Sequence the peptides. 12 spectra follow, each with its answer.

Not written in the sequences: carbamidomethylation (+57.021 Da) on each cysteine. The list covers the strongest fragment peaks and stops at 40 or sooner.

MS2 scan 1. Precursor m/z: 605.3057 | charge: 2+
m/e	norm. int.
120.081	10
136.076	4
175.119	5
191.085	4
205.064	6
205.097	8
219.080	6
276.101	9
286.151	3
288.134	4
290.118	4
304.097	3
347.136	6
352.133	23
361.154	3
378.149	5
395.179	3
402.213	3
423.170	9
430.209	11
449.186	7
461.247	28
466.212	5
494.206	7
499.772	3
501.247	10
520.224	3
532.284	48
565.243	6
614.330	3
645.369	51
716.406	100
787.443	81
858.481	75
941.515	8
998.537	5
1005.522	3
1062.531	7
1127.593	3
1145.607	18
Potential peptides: {"FGM[Oxidation]AAALAGTQR": 0.99}
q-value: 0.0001
Neutral mass: 1208.597 Da
Peak annotations: Imm-F (120.08) | y1 (175.12) | M[Oxidation]A-CO internal (191.09) | GM[Oxidation] internal (205.06) | b2 (205.10) | M[Oxidation]A internal (219.08) | GM[Oxidation]A internal (276.10) | y2-NH3 (286.15) | b3-CH4SO (288.13) | M[Oxidation]AA internal (290.12) | GM[Oxidation]AA internal (347.14) | b3 (352.13) | M[Oxidation]AAA internal (361.15) | b4 (423.17) | b5-CH4SO (430.21) | y4 (461.25) | a5 (466.21) | b5 (494.21) | b6-CH4SO (501.25) | y5 (532.28) | b6 (565.24) | b7-CH4SO (614.33) | y6 (645.37) | y7 (716.41) | y8 (787.44) | y9 (858.48) | y10-CH4SO (941.52) | y11-CH4SO (998.54) | y10 (1005.52) | y11 (1062.53)

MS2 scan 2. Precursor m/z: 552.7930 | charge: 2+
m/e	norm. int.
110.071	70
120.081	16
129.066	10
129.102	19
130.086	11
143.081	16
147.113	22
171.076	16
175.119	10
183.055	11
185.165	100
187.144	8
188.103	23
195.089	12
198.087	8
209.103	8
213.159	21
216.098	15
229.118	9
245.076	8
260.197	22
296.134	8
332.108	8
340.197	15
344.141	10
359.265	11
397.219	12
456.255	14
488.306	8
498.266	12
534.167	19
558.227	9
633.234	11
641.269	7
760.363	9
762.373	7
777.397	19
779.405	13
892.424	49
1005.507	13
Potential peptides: {"VLDSSDEVLK": 0.99}
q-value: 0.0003
Neutral mass: 1103.571 Da
Peak annotations: y1-H2O (129.10) | y1-NH3 (130.09) | y1 (147.11) | a2 (185.17) | b2 (213.16) | LD internal (229.12) | DE internal (245.08) | y2 (260.20) | SDE internal (332.11) | y3 (359.27) | y4 (488.31) | y7 (777.40) | y8 (892.42) | y9 (1005.51)

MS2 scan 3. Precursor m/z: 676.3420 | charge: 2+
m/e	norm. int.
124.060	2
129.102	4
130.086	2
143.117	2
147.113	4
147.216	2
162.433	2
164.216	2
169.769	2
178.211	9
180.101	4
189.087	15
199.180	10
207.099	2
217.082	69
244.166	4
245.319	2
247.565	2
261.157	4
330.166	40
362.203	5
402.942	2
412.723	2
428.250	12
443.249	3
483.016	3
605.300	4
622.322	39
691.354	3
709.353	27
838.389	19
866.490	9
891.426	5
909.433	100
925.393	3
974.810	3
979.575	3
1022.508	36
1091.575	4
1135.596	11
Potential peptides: {"SELIAESPYTNK": 0.99}
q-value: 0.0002
From protein: Tight junction protein ZO-1-like isoform X1 (LOC113499368, A0A7E5W4N3)
Neutral mass: 1350.669 Da
Peak annotations: y1-H2O (129.10) | y1-NH3 (130.09) | y1 (147.11) | a2 (189.09) | b2 (217.08) | y2 (261.16) | b3 (330.17) | y3 (362.20) | b4 (443.25) | y5-NH3 (605.30) | y5 (622.32) | y6 (709.35) | y7 (838.39) | y8-H2O (891.43) | y8 (909.43) | y9 (1022.51) | y10 (1135.60)

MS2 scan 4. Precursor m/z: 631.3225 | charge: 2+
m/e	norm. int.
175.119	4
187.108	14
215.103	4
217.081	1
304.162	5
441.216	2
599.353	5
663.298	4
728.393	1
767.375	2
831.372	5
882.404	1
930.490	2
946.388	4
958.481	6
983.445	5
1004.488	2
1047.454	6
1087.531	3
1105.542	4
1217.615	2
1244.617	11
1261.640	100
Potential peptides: {"RTLLDETEER": 0.99}
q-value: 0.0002
Neutral mass: 1260.630 Da
Peak annotations: y1 (175.12) | y2 (304.16) | b5 (599.35) | y5 (663.30) | b6 (728.39) | a8 (930.49) | b8 (958.48) | y8 (1004.49) | b9 (1087.53) | y9 (1105.54) | precursor (1261.64)

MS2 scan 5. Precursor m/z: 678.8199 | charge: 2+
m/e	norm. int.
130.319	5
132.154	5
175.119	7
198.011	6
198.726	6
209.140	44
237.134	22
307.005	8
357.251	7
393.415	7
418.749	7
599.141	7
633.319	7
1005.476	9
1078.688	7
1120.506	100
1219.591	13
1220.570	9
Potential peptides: {"HVDSEMAQNAVR": 0.90}
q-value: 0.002
From protein: Armadillo segment polarity protein (LOC113504439, A0A7E5WQT8)
Neutral mass: 1355.625 Da
Peak annotations: y1 (175.12) | a2 (209.14) | b2 (237.13) | y9 (1005.48) | y10 (1120.51) | y11 (1219.59)

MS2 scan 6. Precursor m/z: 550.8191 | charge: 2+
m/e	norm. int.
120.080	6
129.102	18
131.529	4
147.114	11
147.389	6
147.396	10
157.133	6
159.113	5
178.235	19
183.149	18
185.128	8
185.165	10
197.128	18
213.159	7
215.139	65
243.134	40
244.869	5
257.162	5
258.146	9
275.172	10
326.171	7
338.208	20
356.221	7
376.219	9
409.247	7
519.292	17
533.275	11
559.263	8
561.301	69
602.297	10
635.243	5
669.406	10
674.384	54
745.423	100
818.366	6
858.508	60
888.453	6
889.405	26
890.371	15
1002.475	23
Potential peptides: {"EIIAIGQTQK": 0.99}
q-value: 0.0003
Neutral mass: 1099.624 Da
Peak annotations: y1-H2O (129.10) | y1 (147.11) | IA-CO internal (157.13) | IA internal (185.13) | a2 (215.14) | b2 (243.13) | y2-H2O (257.16) | y2-NH3 (258.15) | y2 (275.17) | b3-H2O (338.21) | b3 (356.22) | y3 (376.22) | b4-H2O (409.25) | y5 (561.30) | y6 (674.38) | y7 (745.42) | y8 (858.51)

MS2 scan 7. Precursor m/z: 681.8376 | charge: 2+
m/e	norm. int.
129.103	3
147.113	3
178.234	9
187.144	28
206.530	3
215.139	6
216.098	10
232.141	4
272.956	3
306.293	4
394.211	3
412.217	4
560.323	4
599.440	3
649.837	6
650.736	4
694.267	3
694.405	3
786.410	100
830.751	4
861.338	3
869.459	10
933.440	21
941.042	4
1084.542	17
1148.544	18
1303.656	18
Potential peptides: {"TLSQM[Oxidation]PENTLGR": 0.90}
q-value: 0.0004
From protein: Ubiquinone biosynthesis protein COQ4 homolog, mitochondrial (LOC113492579, A0A7E5VCA7)
Neutral mass: 1361.661 Da
Peak annotations: a2 (187.14) | b2 (215.14) | SQ internal (216.10) | y2 (232.14) | b4-H2O (412.22) | y5 (560.32) | precursor-CH4SO^2+ (649.84) | y7 (786.41) | y8 (933.44) | y10-CH4SO (1084.54) | y10 (1148.54)

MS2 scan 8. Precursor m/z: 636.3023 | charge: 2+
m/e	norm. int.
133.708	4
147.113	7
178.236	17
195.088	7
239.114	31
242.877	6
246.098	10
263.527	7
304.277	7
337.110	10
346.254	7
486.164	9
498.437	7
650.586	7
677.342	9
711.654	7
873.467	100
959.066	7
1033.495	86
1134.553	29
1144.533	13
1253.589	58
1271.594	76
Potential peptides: {"HTCPVLTCGAR": 0.90}
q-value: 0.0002
Neutral mass: 1270.590 Da
Peak annotations: b2 (239.11) | y6 (677.34) | y8 (873.47) | y9 (1033.50) | y10 (1134.55)

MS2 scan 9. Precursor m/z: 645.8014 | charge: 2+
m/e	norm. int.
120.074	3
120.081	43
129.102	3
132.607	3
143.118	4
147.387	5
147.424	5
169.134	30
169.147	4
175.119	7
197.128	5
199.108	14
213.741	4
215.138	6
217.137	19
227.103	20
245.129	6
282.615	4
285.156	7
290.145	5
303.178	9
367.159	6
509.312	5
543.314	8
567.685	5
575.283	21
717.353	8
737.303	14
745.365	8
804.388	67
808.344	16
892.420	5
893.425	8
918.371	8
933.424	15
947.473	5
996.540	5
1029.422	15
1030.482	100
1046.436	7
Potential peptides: {"[Acetyl]-AFPESAAGVEDR": 0.99}
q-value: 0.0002
From protein: non-specific protein-tyrosine kinase (LOC113495638, A0A7E5VPK7)
Neutral mass: 1289.588 Da
Peak annotations: Imm-F (120.08) | y1 (175.12) | PE-CO internal (199.11) | PE internal (227.10) | FP internal (245.13) | y2 (290.15) | y5 (575.28) | y7 (717.35) | y8 (804.39) | y9 (933.42) | y10 (1030.48)

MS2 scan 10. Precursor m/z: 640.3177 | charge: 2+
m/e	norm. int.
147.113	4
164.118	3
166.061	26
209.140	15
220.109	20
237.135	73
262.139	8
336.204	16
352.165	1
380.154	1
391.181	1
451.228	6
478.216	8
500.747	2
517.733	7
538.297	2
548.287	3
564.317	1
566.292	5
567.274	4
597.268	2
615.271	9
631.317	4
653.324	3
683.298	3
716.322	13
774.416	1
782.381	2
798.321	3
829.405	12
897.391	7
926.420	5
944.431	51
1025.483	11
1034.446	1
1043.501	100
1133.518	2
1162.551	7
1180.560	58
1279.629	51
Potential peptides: {"VHVDITHSEDK": 0.99}
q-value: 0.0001
Neutral mass: 1278.621 Da
Peak annotations: y1 (147.11) | a2 (209.14) | b2 (237.14) | y2 (262.14) | b3 (336.20) | y3 (391.18) | b4 (451.23) | y4 (478.22) | b9-H2O^2+ (500.75) | b5 (564.32) | b10^2+ (567.27) | y5-H2O (597.27) | y5 (615.27) | precursor-H2O^2+ (631.32) | y6 (716.32) | y7 (829.41) | y8-H2O (926.42) | y8 (944.43) | y9-H2O (1025.48) | y9 (1043.50) | b10 (1133.52) | y10-H2O (1162.55) | y10 (1180.56) | precursor (1279.63)

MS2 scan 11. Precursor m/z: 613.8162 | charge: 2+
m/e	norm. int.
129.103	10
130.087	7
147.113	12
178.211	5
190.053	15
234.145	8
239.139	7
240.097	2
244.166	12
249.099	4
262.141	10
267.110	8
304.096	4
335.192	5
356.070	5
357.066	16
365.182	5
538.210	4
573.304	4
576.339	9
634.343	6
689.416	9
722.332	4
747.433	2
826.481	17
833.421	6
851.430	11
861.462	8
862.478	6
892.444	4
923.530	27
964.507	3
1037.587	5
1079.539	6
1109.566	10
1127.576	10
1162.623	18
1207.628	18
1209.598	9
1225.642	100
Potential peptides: {"[Acetyl]-M[Oxidation]NPHIAGLTSK": 0.99}
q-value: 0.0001
From protein: Eukaryotic translation initiation factor 2A (LOC113492764, A0A7E5VD70)
Neutral mass: 1225.618 Da
Peak annotations: y1-H2O (129.10) | y1-NH3 (130.09) | y1 (147.11) | b1 (190.05) | y2 (234.15) | b2-CH4SO (240.10) | b2 (304.10) | y3 (335.19) | b4 (538.21) | y6 (576.34) | y7 (689.42) | b6 (722.33) | y8 (826.48) | b8 (892.44) | y9 (923.53) | y10 (1037.59)

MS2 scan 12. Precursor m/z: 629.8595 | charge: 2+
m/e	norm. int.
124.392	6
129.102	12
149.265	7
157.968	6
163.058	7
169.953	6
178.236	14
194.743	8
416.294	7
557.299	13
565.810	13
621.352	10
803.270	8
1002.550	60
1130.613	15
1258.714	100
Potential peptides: {"KQSLQEEIRK": 0.90}
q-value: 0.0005
Neutral mass: 1257.704 Da
Peak annotations: y1-H2O (129.10) | y3 (416.29) | y9-NH3^2+ (557.30) | y9^2+ (565.81) | precursor-NH3^2+ (621.35) | y8 (1002.55) | y9 (1130.61) | precursor (1258.71)

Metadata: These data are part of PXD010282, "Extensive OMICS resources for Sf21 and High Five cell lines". The study's record names Spodoptera frugiperda and Trichoplusia ni. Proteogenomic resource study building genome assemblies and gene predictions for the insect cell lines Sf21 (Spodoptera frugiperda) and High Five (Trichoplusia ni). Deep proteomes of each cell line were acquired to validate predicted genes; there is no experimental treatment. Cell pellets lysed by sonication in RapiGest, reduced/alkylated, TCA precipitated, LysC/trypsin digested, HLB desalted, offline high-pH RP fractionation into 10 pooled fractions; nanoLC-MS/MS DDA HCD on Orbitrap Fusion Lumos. The enzyme used for digestion was trypsin. Peaks come from MaxQuant's processed lists, in which most multiply charged fragments are given as 1+.